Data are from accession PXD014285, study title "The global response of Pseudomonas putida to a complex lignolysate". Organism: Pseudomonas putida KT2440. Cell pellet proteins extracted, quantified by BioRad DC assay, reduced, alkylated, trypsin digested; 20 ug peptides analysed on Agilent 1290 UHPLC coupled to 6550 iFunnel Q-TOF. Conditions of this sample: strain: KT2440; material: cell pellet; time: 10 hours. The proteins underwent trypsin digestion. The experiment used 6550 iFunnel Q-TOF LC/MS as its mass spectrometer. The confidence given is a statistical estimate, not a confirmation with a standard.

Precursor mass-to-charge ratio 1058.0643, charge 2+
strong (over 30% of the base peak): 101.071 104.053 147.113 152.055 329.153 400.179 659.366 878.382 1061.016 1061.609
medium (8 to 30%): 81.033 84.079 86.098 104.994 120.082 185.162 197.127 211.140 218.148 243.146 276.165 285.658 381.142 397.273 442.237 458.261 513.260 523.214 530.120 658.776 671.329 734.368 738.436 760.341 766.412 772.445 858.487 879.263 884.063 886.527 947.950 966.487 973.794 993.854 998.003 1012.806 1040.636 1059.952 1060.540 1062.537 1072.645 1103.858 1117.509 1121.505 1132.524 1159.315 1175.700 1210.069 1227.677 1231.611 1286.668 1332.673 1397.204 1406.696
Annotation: y(6) = 659.366 | b(5) = 400.179 | a(2) = 101.071 | y(1) = 147.113 | immonium M = 104.053 | immonium K-NH3 = 84.079 | b(8) = 671.329 | immonium L/I = 86.098 | b(9)-H2O = 766.412 | y(7) = 772.445 | y(16)++ = 858.487 | b(6) = 513.260 | y(2) = 218.148
Putative peptide: GAEAALSALEMVSLLAQLEAK
Posterior probability: 0.90
Formula: C92H159N23O31S | Theoretical neutral mass: 2114.1293 Da | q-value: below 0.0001 | Organism: Pseudomonas putida | Observed mass: 2114.114 Da | Order taken from the database: G1-A5, S7-A8, L9-L14, A16-E19